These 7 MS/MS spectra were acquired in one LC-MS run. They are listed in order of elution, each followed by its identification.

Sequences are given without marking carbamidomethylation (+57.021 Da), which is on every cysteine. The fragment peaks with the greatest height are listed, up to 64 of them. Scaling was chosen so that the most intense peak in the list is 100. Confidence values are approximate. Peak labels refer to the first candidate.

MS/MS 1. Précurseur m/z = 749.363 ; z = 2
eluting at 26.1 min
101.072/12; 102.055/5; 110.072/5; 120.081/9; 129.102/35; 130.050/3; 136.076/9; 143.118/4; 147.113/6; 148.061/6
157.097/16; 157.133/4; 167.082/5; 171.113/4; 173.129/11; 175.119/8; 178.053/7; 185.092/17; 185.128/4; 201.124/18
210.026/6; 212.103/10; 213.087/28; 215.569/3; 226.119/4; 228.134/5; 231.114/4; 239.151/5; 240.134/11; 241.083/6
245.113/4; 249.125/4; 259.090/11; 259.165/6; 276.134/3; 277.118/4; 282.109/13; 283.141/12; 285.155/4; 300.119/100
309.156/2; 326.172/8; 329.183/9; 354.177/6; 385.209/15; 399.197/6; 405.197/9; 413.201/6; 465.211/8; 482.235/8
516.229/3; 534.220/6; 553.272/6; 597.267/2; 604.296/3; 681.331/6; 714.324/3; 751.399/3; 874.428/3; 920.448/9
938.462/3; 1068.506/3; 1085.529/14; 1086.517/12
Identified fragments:
148.06 → y1
405.20 → y3
604.30 → y5
874.43 → y8
1085.53 → y10
185.09 → b2
300.12 → b3
413.20 → b4
130.05 → y1-H2O
259.09 → y2-H2O
516.23 → y4-NH3
1068.51 → y10-NH3
167.08 → b2-H2O
282.11 → b3-H2O
157.10 → a2
385.21 → a4
283.14 → int(PNA)
326.17 → int(PDL)
354.18 → int(PNAA)
399.20 → int(AQAQ)
482.24 → int(PNAAQ)
553.27 → int(PNAAQA)
101.07 → imm. Q
102.06 → imm. E
Peptide candidates:
* SPDLPNAAQAQKEE, 99%
Molecular formula: C62H100N18O25
Calculated mass: 1496.7107 Da
Bond coverage: 7 of 13
From protein: SWI/SNF-related matrix-associated actin-dependent regulator of chromatin subfamily A member 5 (Smarca5, Q91ZW3)
Stretches of unproven order: S1-P2, P5-N6, A7-Q9, A10-Q11, K12-E13

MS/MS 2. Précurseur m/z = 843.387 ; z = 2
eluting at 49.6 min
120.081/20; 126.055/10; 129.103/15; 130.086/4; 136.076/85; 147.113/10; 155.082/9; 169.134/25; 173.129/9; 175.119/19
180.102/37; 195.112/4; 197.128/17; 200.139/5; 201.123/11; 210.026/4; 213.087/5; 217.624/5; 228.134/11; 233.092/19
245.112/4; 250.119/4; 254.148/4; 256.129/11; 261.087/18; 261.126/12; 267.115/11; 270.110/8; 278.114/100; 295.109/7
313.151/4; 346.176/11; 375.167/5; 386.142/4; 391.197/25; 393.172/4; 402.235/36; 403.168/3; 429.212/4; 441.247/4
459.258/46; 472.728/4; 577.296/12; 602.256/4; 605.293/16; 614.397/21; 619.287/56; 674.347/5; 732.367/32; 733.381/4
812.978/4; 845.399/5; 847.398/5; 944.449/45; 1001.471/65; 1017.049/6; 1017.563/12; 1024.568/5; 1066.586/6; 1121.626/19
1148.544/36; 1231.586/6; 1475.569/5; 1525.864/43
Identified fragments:
147.11 → y1
402.24 → y4
459.26 → y5
619.29 → y6
732.37 → y7
847.40 → y8
944.45 → y9
472.73 → y9²⁺
1001.47 → y10
1148.54 → y11
278.11 → b2
391.20 → b3
129.10 → y1-H2O
130.09 → y1-NH3
441.25 → y5-H2O
602.26 → y6-NH3
1231.59 → y12-CH4SO
261.09 → b2-NH3
250.12 → a2
155.08 → int(GP)
200.14 → int(NI-CO)
213.09 → int(PD)
228.13 → int(NI)
256.13 → int(PGT)
261.13 → int(IM[Oxidation])
267.12 → int(M[Oxidation]F-CO)
270.11 → int(GPD)
295.11 → int(M[Oxidation]F)
313.15 → int(GPGT)
375.17 → int(NIM[Oxidation])
120.08 → imm. F
136.08 → imm. Y
Peptide candidates:
* YNIM[Oxidation]FGPDICGPGTK, 99%
Molecular formula: C74H112N18O23S2
Calculated mass: 1684.7589 Da
Bond coverage: 11 of 14
From protein: Calreticulin (Calr, P14211)
Stretches of unproven order: Y1-N2, P12-T14

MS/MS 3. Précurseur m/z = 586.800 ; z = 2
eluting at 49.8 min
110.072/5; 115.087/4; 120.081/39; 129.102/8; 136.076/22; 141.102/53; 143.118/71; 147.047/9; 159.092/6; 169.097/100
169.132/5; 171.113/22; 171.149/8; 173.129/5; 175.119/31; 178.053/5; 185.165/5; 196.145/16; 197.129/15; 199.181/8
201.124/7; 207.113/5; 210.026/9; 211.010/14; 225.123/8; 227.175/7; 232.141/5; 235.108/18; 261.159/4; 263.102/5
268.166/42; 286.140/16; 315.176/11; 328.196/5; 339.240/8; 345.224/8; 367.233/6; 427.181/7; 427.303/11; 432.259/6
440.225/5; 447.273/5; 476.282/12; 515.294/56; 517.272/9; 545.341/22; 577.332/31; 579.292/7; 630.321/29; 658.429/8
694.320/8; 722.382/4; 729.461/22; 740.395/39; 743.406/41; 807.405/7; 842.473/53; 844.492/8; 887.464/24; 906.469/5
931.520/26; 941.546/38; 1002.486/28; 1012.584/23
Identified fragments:
175.12 → y1
476.28 → y4
577.33 → y5
740.40 → y6
887.46 → y7
1002.49 → y8
171.11 → b2
286.14 → b3
722.38 → y6-H2O
143.12 → a2
120.08 → imm. F
136.08 → imm. Y
Peptide candidates:
* GIDFYTSITR, 99%
Molecular formula: C53H81N13O17
Calculated mass: 1171.5873 Da
Bond coverage: 6 of 9
Stretches of unproven order: G1-I2, S7-T9

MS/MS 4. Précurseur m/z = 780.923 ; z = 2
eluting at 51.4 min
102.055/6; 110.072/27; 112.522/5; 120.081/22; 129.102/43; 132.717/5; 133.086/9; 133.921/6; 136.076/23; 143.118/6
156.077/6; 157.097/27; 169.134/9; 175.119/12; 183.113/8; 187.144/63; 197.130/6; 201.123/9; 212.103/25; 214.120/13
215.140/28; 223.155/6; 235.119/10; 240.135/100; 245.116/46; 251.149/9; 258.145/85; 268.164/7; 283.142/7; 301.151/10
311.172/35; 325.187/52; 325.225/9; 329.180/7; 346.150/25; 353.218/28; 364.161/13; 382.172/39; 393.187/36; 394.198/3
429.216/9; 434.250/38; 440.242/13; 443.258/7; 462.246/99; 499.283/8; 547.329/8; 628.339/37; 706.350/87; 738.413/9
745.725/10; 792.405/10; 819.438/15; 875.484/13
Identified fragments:
245.12 → y2
382.17 → y3
706.35 → y6
819.44 → y7
157.10 → b2
258.15 → b3
364.16 → y3-H2O
240.14 → b3-H2O
353.22 → b4-H2O
129.10 → a2
183.11 → int(VT-H2O)
187.14 → int(TI-CO)
197.13 → int(TI-H2O)
201.12 → int(VT)
212.10 → int(PN)
214.12 → int(GGV)
215.14 → int(TI)
223.16 → int(IH-CO)
235.12 → int(HP)
251.15 → int(IH)
301.15 → int(SGGV)
325.19 → int(LPN)
329.18 → int(IASG)
462.25 → int(PNIH)
102.06 → imm. E
110.07 → imm. H
Peptide candidates:
* GVTIASGGVLPNIHPE, 90%
Molecular formula: C69H113N19O22
Calculated mass: 1559.8308 Da
Bond coverage: 6 of 15
From protein: Core histone macro-H2A.1 (Macroh2a1, Q9QZQ8)
Stretches of unproven order: G1-V2, I4-V9, P11-I13, P15-E16

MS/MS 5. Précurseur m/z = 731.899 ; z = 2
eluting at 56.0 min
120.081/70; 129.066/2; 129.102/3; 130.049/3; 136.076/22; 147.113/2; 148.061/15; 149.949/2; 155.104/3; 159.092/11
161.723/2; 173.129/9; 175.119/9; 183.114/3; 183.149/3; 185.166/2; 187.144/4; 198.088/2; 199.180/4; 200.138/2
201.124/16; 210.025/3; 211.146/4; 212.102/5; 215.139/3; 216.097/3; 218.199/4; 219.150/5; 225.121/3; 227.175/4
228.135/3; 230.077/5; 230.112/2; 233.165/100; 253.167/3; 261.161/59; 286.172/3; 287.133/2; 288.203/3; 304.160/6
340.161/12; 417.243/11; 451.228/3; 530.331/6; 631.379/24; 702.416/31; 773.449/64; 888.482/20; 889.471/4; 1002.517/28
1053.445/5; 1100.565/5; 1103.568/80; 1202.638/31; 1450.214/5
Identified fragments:
148.06 → y1
304.16 → y2
417.24 → y3
530.33 → y4
631.38 → y5
702.42 → y6
773.45 → y7
888.48 → y8
1002.52 → y9
1103.57 → y10
1202.64 → y11
261.16 → b2
130.05 → y1-H2O
287.13 → y2-NH3
233.17 → a2
173.13 → int(VT-CO)
183.11 → int(VT-H2O)
187.14 → int(TI-CO)
198.09 → int(TN-H2O)
199.18 → int(IL-CO)
201.12 → int(VT)
215.14 → int(TI)
216.10 → int(TN)
227.18 → int(IL)
230.08 → int(ND)
120.08 → imm. F
Peptide candidates:
* LFVTNDAATILRE, 99%
Molecular formula: C65H107N17O21
Calculated mass: 1461.7827 Da
Bond coverage: 11 of 12
Stretches of unproven order: L1-F2

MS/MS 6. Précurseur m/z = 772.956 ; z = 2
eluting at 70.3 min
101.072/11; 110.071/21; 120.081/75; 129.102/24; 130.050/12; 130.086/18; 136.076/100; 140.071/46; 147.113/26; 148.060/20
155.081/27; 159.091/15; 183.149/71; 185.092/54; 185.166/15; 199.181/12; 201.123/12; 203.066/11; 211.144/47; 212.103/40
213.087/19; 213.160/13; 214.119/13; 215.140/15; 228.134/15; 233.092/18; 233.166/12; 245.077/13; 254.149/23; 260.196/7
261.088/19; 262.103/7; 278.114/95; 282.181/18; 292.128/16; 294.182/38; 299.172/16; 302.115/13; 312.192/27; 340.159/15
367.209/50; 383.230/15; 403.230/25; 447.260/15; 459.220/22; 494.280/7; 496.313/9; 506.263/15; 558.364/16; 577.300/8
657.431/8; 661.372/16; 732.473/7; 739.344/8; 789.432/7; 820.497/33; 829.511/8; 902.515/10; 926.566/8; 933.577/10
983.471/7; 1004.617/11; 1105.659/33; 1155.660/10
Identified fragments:
147.11 → y1
260.20 → y2
558.36 → y5
657.43 → y6
820.50 → y7
933.58 → y8
1004.62 → y9
1105.66 → y10
129.10 → y1-H2O
130.09 → y1-NH3
212.10 → b2-H2O
213.09 → b2-NH3
101.07 → a1
299.17 → a3
294.18 → int(TPL-H2O)
312.19 → int(TPL)
383.23 → int(PLTA)
447.26 → int(ALYV)
496.31 → int(PLTAL)
136.08 → imm. Y
Peptide candidates:
* QTPLTALYVANLIK, 99%
Molecular formula: C72H121N17O20
Calculated mass: 1543.8974 Da
Bond coverage: 8 of 13
From protein: Aldehyde dehydrogenase, mitochondrial (Aldh2, P47738)
Stretches of unproven order: Q1-L4, A10-L12

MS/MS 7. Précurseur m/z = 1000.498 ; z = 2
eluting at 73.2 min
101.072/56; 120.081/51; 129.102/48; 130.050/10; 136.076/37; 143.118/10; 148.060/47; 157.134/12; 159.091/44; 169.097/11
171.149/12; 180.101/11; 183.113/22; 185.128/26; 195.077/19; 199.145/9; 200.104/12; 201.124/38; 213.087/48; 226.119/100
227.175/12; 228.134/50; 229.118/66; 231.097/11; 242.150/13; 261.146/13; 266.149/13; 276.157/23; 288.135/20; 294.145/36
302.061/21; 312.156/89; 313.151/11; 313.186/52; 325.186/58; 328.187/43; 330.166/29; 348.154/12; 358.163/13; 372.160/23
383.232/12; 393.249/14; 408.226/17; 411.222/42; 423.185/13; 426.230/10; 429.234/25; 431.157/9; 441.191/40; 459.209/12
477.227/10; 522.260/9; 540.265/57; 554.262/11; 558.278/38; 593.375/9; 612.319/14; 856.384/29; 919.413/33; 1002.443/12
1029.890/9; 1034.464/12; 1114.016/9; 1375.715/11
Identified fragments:
148.06 → y1
261.15 → y2
231.10 → b2
330.17 → b3
429.23 → b4
558.28 → b5
130.05 → y1-H2O
213.09 → b2-H2O
312.16 → b3-H2O
411.22 → b4-H2O
540.27 → b5-H2O
228.13 → int(IGG)
325.19 → int(VPQ)
328.19 → int(VVE)
358.16 → int(EDI)
431.16 → int(WED)
101.07 → imm. Q
159.09 → imm. W
Peptide candidates:
* ETVVEVPQVTWEDIGGLE, 90%
Molecular formula: C89H138N20O32
Calculated mass: 1998.9786 Da
Bond coverage: 6 of 17
From protein: Transitional endoplasmic reticulum ATPase (Vcp, Q01853)
Stretches of unproven order: E1-T2, V6-G16

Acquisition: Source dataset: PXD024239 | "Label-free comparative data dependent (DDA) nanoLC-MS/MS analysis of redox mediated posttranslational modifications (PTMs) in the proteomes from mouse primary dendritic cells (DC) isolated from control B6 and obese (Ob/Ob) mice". The sample was sourced from Mus musculus. Splenic dendritic cells (Flt3-L expanded) lysed; reduced (TCEP), alkylated (iodoacetamide), digested with Lys-C, trypsin and Glu-C; C18 desalted. Easy nLC 1000, 120 min gradient, Q Exactive HF positive DDA top15 HCD; technical duplicates. Enzyme: trypsin. Tandem mass spectra were obtained on Q Exactive HF.